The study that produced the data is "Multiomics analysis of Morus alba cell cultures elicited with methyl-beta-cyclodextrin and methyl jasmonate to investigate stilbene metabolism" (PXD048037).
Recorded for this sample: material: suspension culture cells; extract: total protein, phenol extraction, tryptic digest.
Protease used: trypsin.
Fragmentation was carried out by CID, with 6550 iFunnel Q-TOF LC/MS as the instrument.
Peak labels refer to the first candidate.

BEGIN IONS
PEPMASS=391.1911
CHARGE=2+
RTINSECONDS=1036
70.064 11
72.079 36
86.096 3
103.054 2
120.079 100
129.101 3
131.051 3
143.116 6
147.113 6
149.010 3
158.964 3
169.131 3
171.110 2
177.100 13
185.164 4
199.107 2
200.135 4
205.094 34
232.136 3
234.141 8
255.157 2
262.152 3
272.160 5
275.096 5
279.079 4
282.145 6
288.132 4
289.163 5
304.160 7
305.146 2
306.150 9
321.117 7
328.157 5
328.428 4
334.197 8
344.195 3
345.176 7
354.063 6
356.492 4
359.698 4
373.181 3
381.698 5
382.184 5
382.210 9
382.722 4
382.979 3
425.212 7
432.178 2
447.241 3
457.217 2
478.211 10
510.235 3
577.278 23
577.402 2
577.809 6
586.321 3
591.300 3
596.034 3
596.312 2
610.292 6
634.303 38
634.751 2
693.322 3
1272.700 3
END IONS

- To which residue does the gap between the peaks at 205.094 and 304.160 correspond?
  Difference 99.066, in line with valine (V) (residue mass 99.068).

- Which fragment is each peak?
  y1 +K (147.113); y2 +S (234.141); y4 +DE (478.211); y5 +V (577.278); y6 +G (634.303); b2 +FG (205.094); b3 +V (304.160); y1-H2O (129.101); y3-H2O (345.176); a2 (177.100); prec-H2O(2+) (382.184); imm(V) (72.079); imm(F) (120.079)

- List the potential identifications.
  FGVDESK 95%

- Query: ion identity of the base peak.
  The signal at m/z 120.079 corresponds to imm(F), namely the immonium ion of phenylalanine.

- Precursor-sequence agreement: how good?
  Using the theoretical m/z of 391.1900, one obtains an error of +2.9 ppm.